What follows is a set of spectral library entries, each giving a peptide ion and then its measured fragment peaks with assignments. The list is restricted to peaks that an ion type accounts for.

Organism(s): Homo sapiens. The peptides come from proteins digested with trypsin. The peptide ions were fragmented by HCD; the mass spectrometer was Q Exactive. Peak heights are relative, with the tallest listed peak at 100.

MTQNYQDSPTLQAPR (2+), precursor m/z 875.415
101.072=18 (imm. Q)
104.053=18 (imm. M)
272.172=37 (y2)
343.143=25 (b3-H2O)
343.209=30 (y3)
475.200=24 (b4)
782.451=100 (y7)
869.479=84 (y8)
984.504=80 (y9)
1112.560=85 (y10)
Reliability: 0.99

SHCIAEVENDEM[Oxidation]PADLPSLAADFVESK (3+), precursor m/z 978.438
129.101=11 (y1-H2O)
225.097=4 (b2)
234.142=6 (y2)
284.121=34 (PAD internal)
363.186=5 (y3)
369.209=11 (PSLA internal)
392.109=4 (DEM[Oxidation] internal)
397.204=9 (PADL internal)
431.159=5 (M[Oxidation]PAD internal)
441.187=6 (b4)
506.153=4 (NDEM[Oxidation] internal)
512.223=7 (b5)
582.294=15 (y11^2)
609.320=7 (y5)
641.265=13 (b6)
724.347=7 (y6)
740.335=19 (b7)
780.393=11 (y15^2)
795.379=14 (y7)
829.320=9 (b15^2)
866.415=16 (y8)
869.370=8 (b8)
962.464=5 (y9-NH3)
983.421=4 (b9)
1066.527=9 (y10)
1098.433=8 (b10)
1145.562=5 (y11-H2O)
1163.584=100 (y11)
1227.485=12 (b11)
1276.675=11 (y12)
1356.505=5 (b12-H2O)
1374.515=27 (b12)
1391.683=11 (y13)
1559.779=17 (y15)
1770.706=5 (b16)
Reliability: 0.99

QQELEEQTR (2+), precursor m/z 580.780
102.056=2 (imm. E)
175.119=4 (y1)
239.115=4 (b2-H2O)
240.098=26 (b2-NH3)
243.133=3 (EL internal)
257.125=5 (b2)
276.166=4 (y2)
368.155=3 (b3-H2O)
369.142=27 (b3-NH3)
404.227=10 (y3)
481.236=2 (b4-H2O)
482.224=4 (b4-NH3)
533.269=32 (y4)
571.779=100 (precursor-H2O^2)
644.302=5 (y5-H2O)
662.311=36 (y5)
775.396=22 (y6)
904.434=29 (y7)
Reliability: 0.99